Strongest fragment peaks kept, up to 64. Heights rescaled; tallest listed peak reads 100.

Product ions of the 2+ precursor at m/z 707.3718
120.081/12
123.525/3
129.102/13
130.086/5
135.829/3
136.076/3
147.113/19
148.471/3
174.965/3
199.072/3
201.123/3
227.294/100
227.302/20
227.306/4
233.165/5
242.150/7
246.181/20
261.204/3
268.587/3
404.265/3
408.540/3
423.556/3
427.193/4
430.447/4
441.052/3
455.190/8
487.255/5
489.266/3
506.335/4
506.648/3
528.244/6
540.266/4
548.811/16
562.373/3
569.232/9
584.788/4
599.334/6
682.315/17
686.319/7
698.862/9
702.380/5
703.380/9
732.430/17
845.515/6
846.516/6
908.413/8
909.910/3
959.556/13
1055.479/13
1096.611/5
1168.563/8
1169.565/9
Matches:
1. DTTHNLPEFIVK - 99%
Formula: C64H100N16O20 | Precursor mass error: -0.7 ppm | Explained intensity: 53% | Protein: Plexin-B2 (PLXNB2, O15031) | Position in protein: 1165-1176 | Neutral mass: 1412.729 Da
Fragment assignments:
147.113	y1
246.181	y2
506.335	y4
732.430	y6
845.515	y7
959.556	y8
1096.611	y9
548.811	y9 2+
599.334	y10 2+
455.190	b4
569.232	b5
682.315	b6
908.413	b8
1055.479	b9
528.244	b9 2+
1168.563	b10
584.788	b10 2+
129.102	y1-H2O
130.086	y1-NH3
199.072	b2-H2O
427.193	a4
698.862	parent-NH3 2+
487.255	int LPEF
120.081	Imm-F
846.516	y7 isotope
1169.565	b10 isotope

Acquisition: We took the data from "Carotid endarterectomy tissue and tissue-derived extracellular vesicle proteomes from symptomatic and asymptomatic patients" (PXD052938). Sample: Homo sapiens. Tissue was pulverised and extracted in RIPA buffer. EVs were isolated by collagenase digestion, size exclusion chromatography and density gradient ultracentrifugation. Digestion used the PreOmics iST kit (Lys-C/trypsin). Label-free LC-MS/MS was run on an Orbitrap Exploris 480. Enzymatic digestion was performed using trypsin. Instrument and fragmentation method: Orbitrap Exploris 480, HCD.